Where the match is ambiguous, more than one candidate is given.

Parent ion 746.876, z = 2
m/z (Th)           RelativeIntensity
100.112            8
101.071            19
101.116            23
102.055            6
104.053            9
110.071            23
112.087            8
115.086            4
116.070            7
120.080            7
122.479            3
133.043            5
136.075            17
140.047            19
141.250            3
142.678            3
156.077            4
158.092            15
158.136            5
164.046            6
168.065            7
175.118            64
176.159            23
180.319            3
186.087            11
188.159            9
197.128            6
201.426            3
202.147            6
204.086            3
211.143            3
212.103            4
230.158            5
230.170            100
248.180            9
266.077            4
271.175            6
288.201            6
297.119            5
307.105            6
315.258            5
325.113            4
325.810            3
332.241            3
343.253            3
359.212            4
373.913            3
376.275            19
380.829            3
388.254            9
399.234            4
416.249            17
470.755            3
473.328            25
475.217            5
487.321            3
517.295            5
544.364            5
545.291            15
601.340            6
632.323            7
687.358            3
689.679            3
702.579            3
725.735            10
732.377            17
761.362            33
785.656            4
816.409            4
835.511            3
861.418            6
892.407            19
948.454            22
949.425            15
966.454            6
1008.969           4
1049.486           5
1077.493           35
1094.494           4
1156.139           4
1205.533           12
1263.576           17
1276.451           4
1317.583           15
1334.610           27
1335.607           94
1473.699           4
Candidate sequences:
* (+229.16)-WESEMGQQIR	secure, 99%
PTMs: a TMT 6/10/11-plex tag on the N-terminus; Calculated mass: 1491.7343 Da; Share of listed intensity explained: 46%; Backbone bonds with an ion: 9 of 9; Protein: Peptidase M48 domain-containing protein (NEMVEDRAFT_v1g239037, A7RL23); Location: 126-135; Protein's organism: Nematostella vectensis; Neutral mass: 1491.737 Da
Peak identities:
* 101.071 = immonium Q
* 102.055 = immonium E
* 104.053 = immonium M
* 112.087 = immonium R-NH3
* 158.092 = y1-NH3
* 175.118 = y1
* 230.170 = whole tag
* 271.175 = y2-NH3
* 288.201 = y2
* 388.254 = a1
* 399.234 = y3-NH3
* 416.249 = b1
* 517.295 = a2
* 545.291 = b2
* 601.340 = y5
* 632.323 = b3
* 732.377 = y6
* 761.362 = b4
* 861.418 = y7
* 892.407 = b5
* 948.454 = y8
* 949.425 = b6
* 1049.486 = a7
* 1077.493 = b7
* 1205.533 = b8

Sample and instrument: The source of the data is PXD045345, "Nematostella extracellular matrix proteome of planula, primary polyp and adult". Origin (species): Nematostella vectensis. Conditions of this sample: material: decellularized mesoglea (extracellular matrix). Proteolysis was carried out with trypsin. Run on Q Exactive.